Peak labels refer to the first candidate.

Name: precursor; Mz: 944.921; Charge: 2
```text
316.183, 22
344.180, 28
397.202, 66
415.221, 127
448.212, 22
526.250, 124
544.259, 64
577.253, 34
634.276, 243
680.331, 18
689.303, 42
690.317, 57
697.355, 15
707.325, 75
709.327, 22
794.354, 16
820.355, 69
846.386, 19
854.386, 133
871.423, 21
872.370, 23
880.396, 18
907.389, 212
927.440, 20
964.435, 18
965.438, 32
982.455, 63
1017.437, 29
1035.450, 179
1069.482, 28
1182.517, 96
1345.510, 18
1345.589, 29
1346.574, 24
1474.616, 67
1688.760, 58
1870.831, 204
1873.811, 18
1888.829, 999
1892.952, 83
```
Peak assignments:
y4	448.212
y5 +E	577.253
y6 +G	634.276
y7 +W	820.355
y8 +S	907.389
y9 +Q	1035.450
y10 +F	1182.517
y11 +Y	1345.589
y12 +E	1474.616
y13 +K[hydroxyisobutyryl]	1688.760
y14 2+ +A	880.396
b3 +EAK[hydroxyisobutyryl]	415.221
b4 +E	544.259
b5 +Y	707.325
b6 +F	854.386
b7 +Q	982.455
b8 +S	1069.482
y9-H2O	1017.437
b3-H2O	397.202
b4-H2O	526.250
b5-H2O	689.303
b7-H2O	964.435
b7-NH3	965.438
prec	1888.829
int K[hydroxyisobutyryl]E-CO	316.183
int K[hydroxyisobutyryl]E	344.180
Peptide: EAK[hydroxyisobutyryl]EYFQSWGESGER
Est. probability: 90%
Mods: hydroxyisobutyrylation on K3
Molecular formula: C83H117N21O30
Monoisotopic mass: 1887.8275 Da
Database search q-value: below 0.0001
Organism: Mus musculus
Residues the ladder does not order: S12-R15

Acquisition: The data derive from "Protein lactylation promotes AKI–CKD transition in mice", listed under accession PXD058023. The sample under study is from Mus musculus. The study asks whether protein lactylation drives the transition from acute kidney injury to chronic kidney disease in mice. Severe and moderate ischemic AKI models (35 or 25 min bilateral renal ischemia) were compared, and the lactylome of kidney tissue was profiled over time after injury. Recorded for this sample: material: kidney. enzyme=trypsin. The peptides were measured on timsTOF Pro. Note that fragments of known charge are reported as if singly charged.